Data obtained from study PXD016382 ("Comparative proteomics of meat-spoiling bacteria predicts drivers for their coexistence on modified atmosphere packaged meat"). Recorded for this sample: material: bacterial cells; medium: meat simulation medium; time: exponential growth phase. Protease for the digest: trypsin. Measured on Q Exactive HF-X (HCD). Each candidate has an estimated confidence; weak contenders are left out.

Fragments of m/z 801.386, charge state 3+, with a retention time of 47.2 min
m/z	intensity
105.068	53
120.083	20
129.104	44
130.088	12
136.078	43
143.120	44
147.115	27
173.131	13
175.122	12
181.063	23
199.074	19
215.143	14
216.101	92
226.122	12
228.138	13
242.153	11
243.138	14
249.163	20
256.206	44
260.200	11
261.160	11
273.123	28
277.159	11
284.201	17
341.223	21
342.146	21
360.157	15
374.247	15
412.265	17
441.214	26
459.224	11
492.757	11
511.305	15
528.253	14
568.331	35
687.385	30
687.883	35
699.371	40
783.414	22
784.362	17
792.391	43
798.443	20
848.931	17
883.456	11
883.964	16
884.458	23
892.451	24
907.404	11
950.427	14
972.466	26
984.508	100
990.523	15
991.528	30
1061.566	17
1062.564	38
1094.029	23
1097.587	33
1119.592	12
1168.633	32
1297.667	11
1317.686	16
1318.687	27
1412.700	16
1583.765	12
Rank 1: SQGSVC(cam)SIGNN(deam)EAIGEVMGHNLK
P(correct): 0.80
Competing matches: SQGSVC(cam)SIGN(deam)NEAIGEVMGHNLK 0.15
Same sequence; the site is what is uncertain.
What each peak is (top candidate):
984.508: y9
216.101: b2
129.104: y1-H2O
792.391: y15²⁺
699.371: y6
568.331: y5
1097.587: y10
1168.633: y11
273.123: b3
147.115: y1
972.466: y18²⁺
441.214: b5-H2O
892.451: y17²⁺
1094.029: y21²⁺
342.146: b4-H2O
798.443: y7
199.074: b2-NH3
848.931: y16²⁺
1412.700: y13
374.247: y3
360.157: b4
511.305: y4
228.138: int NL
1583.765: y15
130.088: y1-NH3
459.224: b5
1297.667: y12
492.757: y9²⁺
242.153: int AIG
260.200: y2